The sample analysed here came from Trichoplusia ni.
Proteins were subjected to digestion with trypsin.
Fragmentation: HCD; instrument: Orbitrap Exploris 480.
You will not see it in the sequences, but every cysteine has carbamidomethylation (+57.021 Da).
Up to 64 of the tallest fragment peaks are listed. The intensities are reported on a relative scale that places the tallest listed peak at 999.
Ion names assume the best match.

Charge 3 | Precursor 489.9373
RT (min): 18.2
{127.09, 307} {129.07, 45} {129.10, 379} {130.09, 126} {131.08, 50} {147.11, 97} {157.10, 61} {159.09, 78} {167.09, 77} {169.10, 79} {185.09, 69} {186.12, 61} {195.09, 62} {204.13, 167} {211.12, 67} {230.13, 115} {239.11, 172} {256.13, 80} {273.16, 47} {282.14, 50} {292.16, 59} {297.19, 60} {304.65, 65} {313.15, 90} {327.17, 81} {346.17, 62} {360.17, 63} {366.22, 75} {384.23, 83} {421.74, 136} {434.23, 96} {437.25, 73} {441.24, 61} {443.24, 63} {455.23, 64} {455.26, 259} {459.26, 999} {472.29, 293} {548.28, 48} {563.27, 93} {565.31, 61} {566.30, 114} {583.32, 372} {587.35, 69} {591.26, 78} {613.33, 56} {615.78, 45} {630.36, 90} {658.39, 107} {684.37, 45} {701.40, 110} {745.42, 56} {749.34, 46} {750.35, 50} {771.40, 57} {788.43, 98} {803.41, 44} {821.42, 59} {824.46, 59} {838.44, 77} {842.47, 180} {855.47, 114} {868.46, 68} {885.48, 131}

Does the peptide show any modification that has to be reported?
Yes. Present: carbamylation on K10.

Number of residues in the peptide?
Length: 15 residues.

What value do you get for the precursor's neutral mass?
1466.790 Da, calculated as (m/z − 1.00728) × 3.

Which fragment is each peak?
| m/z | ion |
|---|---|
| 147.11 | y(1) |
| 459.26 | y(5) |
| 230.13 | y(5)++ |
| 630.36 | y(6) |
| 701.40 | y(7) |
| 788.43 | y(8) |
| 885.48 | y(9) |
| 443.24 | y(9)++ |
| 297.19 | b(3) |
| 384.23 | b(4) |
| 455.26 | b(5) |
| 583.32 | b(6) |
| 292.16 | b(6)++ |
| 838.44 | b(9) |
| 129.10 | y(1)-H2O |
| 130.09 | y(1)-NH3 |
| 441.24 | y(5)-H2O |
| 613.33 | y(6)-NH3 |
| 684.37 | y(7)-NH3 |
| 771.40 | y(8)-NH3 |
| 868.46 | y(9)-NH3 |
| 366.22 | b(4)-H2O |
| 437.25 | b(5)-H2O |
| 565.31 | b(6)-H2O |
| 566.30 | b(6)-NH3 |
| 821.42 | b(9)-NH3 |
| 157.10 | int PS-CO |
| 169.10 | int PA |
| 185.09 | int PS |
| 256.13 | int PAS |
| 313.15 | int QPS |
| 327.17 | int PASA |
| 455.23 | int PASAQ |

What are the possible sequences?
KPASAQPSAK[+43.0058]PGSAK 90%

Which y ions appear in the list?
y1, y5, y6, y7, y8 and y9.

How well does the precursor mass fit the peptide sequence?
Since the calculated m/z is 489.9353, the error works out to +4.0 ppm.